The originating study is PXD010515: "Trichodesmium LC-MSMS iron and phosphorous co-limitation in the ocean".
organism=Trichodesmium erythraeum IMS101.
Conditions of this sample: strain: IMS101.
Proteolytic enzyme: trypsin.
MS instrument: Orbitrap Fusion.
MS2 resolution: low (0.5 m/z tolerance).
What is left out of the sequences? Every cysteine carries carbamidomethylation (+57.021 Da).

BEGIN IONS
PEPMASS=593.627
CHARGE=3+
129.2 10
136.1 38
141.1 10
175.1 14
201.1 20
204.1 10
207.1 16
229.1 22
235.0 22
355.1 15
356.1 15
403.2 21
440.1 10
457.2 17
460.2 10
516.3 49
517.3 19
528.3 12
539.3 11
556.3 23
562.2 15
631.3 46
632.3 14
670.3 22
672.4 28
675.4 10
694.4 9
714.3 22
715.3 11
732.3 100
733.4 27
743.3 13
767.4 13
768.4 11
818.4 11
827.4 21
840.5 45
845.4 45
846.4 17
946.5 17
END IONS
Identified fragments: 175.1 (y1+), 403.2 (y3+), 516.3 (y4+), 631.3 (y5+), 732.3 (y6+), 845.4 (y7+), 946.5 (y8+), 840.5 (y14++), 229.1 (b2+), 457.2 (b4+), 556.3 (b5+), 670.3 (b6+), 714.3 (y6-H2O+), 440.1 (b4-NH3+), 539.3 (b5-NH3+), 201.1 (a2+), 528.3 (a5+), 136.1 (Y immonium), 517.3 (y4+ M+1), 733.4 (y6+ M+1), 846.4 (y7+ M+1)
Interpretation: VENNVNYTLTDLNNR - 99%
Mods: none
Calculated mass: 1777.8595 Da
Explained intensity: 69%
Cleavages seen: 12 of 14
From protein: Pentapeptide repeat (Tery_2129, Q113G1)
Location: 29-43
Taxon: Trichodesmium erythraeum
Observed mass: 1777.859 Da
Order taken from the database: none